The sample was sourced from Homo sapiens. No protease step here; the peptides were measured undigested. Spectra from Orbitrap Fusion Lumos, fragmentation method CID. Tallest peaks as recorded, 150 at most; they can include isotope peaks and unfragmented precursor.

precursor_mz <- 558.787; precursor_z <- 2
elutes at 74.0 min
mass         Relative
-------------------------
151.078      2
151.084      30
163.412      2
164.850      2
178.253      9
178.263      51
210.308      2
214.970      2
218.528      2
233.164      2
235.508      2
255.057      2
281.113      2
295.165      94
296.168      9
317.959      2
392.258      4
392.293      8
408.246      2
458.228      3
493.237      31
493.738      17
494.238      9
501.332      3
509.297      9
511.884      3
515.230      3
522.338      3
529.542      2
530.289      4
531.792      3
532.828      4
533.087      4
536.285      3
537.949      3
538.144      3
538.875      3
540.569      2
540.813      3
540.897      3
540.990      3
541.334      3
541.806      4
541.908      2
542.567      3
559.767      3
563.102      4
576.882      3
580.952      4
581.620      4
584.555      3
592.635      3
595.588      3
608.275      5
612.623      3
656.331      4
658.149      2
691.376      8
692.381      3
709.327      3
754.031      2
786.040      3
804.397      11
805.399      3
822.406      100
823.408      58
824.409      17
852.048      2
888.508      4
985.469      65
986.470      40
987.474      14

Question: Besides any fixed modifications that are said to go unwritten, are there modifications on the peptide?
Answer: The answer is yes: oxidation on M5.

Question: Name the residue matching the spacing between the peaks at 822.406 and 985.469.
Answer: The gap equals 163.063 and corresponds to tyrosine (Y), which has a residue mass of 163.063.

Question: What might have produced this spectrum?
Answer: FIAEM[+15.9949]TIYI - very strong, 99%

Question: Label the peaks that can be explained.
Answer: 822.406 b7, 295.165 y2, 985.469 b8, 823.408 b7+i, 986.470 b8+i, 824.409 b7+2i, 987.474 b8+2i, 804.397 b7-H2O, 509.297 y4, 296.168 y2+i, 608.275 b5, 656.331 y5, 805.399 b7-H2O+i, 709.327 b6, 408.246 y3, 233.164 a2

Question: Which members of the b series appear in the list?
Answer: b5, b6, b7 and b8.

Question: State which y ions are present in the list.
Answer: y2, y3, y4 and y5.

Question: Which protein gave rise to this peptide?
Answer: ATP-dependent RNA helicase A (DHX9, Q08211), residues 211 to 219.

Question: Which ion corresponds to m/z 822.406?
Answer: The peak at m/z 822.406 is assigned to b7, which represents the first 7 residues (FIAEMTI), charge 1+.